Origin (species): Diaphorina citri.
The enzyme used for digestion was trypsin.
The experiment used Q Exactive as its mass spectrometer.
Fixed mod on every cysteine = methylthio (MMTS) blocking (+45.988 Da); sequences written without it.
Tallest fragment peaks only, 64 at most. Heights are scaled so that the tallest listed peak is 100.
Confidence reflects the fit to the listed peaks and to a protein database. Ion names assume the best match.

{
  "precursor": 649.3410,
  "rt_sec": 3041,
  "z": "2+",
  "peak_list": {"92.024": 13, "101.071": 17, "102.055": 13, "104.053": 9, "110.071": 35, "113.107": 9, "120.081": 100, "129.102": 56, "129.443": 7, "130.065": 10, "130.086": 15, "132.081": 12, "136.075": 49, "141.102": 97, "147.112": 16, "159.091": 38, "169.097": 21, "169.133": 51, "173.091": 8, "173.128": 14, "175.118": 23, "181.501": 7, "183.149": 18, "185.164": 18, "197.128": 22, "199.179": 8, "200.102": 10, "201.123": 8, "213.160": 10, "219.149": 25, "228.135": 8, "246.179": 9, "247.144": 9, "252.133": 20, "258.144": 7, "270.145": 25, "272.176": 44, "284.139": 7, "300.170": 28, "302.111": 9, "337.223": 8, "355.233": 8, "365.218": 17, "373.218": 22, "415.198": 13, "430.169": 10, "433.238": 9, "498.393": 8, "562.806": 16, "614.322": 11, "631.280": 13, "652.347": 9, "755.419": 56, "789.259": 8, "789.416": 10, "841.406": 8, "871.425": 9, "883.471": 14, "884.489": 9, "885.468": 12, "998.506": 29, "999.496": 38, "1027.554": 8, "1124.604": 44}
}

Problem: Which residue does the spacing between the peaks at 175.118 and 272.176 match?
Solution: The gap is 97.058, which matches proline (P), residue mass 97.053.

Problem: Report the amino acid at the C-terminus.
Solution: The residue is arginine (R).

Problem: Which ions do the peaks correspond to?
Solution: 755.42: y6 | 272.18: y2 | 159.09: Imm-W | 998.51: y8 | 300.17: b2 | 175.12: y1 | 373.22: y3 | 101.07: Imm-Q | 883.47: y7 | 415.20: b3 | 430.17: internal WDQ | 433.24: y7-18(2+)

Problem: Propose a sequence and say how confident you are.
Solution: IWDQPWVTPR
Match confidence: very strong

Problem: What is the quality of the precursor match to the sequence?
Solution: Theory gives m/z 649.3380; the error is then +4.6 ppm.

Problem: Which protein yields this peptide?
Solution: Cystatin-C-like isoform X1 (LOC103517987, A0A1S4ELU2), residues 116 to 125; the same sequence is also encoded elsewhere (other genes: 1).

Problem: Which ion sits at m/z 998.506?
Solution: The ion y8 gives the peak at m/z 998.506; it corresponds to the last 8 residues (DQPWVTPR), charge 1+.